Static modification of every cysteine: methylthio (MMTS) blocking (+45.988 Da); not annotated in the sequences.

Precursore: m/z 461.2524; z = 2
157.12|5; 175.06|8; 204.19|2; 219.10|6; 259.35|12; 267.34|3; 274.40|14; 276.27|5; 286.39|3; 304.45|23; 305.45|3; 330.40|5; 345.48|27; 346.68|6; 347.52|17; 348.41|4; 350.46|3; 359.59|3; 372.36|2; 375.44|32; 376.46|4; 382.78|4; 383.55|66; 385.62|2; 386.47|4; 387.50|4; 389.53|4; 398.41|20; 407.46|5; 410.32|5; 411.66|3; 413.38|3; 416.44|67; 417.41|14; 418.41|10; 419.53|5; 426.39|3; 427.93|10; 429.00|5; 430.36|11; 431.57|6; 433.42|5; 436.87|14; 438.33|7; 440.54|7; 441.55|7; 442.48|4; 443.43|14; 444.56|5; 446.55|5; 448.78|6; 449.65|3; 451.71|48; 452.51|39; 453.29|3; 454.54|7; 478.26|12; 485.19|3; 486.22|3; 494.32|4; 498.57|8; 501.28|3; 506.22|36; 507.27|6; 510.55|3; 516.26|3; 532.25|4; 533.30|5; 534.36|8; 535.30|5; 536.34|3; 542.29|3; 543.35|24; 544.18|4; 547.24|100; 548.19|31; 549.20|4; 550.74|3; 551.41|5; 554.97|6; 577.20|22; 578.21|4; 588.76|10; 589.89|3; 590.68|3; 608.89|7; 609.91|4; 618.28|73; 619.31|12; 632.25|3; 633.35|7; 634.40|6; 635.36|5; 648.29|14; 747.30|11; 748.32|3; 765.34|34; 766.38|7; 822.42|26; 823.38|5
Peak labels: 175.06 (y(1)), 274.40 (y(5)^2 or y(2)), 383.55 (y(7)^2), 416.44 (y(4)), 417.41 (y(4) M+1), 478.26 (a(5)), 506.22 (b(5)), 507.27 (b(5) M+1), 547.24 (y(5)), 548.19 (y(5) M+1), 577.20 (b(6)), 578.21 (b(6) M+1), 618.28 (y(6)), 619.31 (y(6) M+1), 648.29 (b(7)), 747.30 (b(8)), 765.34 (y(7)), 766.38 (y(7) M+1), 822.42 (y(8)), 823.38 (y(8) M+1)
Candidate: VGFAMAAVR, secure, 99%
Calculated mass: 920.4902 Da
Backbone bonds with an ion: 8 of 8
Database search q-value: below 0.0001
From protein: Small ubiquitin-related modifier (BEMITA_LOCUS4815, A0A9P0A710)
Protein's organism: Bemisia tabaci

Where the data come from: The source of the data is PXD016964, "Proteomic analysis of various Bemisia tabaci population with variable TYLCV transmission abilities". The biological source of the sample is Bemisia tabaci. The digestion used trypsin. Spectra were acquired on LTQ Orbitrap Velos. The fragment scans are low resolution (about ±0.5 m/z).